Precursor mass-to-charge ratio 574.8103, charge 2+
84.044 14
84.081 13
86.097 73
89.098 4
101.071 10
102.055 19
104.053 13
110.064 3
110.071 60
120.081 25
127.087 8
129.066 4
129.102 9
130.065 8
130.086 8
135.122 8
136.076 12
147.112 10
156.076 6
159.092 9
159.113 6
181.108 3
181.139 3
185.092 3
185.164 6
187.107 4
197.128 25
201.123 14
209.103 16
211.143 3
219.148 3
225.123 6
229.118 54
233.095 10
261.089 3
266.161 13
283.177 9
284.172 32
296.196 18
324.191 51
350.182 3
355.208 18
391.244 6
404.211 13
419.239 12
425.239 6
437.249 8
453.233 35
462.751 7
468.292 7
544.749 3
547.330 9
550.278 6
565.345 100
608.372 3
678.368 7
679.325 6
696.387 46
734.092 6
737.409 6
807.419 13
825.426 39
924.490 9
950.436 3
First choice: (pyro)-QIVEMPLAHK
How sure: 99%
Calculated monoisotopic mass: 1147.6060 Da | Precursor mass error: +0.1 ppm | Explained intensity: 82% | Backbone bonds with an ion: 8 of 9 | Protein: Serpin H1 (SERPINH1, P50454) | Position in protein: 254-263 | Protein's organism: Homo sapiens | Order not fixed by the main ion series: Q1-I2
Assignments: 147.112 [y1] | 284.172 [y2] | 355.208 [y3] | 468.292 [y4] | 565.345 [y5] | 283.177 [y5++] | 696.387 [y6] | 825.426 [y7] | 924.490 [y8] | 462.751 [y8++] | 225.123 [b2] | 324.191 [b3] | 453.233 [b4] | 129.102 [y1-H2O] | 130.086 [y1-NH3] | 266.161 [y2-H2O] | 807.419 [y7-H2O] | 404.211 [y7-H2O++] | 84.044 [a1] | 197.128 [a2] | 296.196 [a3] | 425.239 [a4] | 181.108 [AH-CO internal] | 201.123 [VE-CO internal] | 209.103 [AH internal] | 211.143 [PL internal] | 229.118 [VE internal] | 233.095 [EM-CO internal] | 261.089 [EM internal] | 419.239 [PLAH internal] | 84.081 [immonium K-NH3] | 86.097 [immonium L/I] | 101.071 [immonium Q] | 102.055 [immonium E] | 104.053 [immonium M] | 110.071 [immonium H]

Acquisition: The specimen is from Homo sapiens. The sample: strain: HCA2-hTert; material: primary fibroblasts; genotype: ATG7 knockout; treatment: heavy SILAC labeling (13C6 Arg, 13C6 Lys); time: 4 days of labeling; medium: SILAC MEM with 15% dialyzed FBS; setting: confluent quiescent culture. The technique used to fragment the peptides was HCD.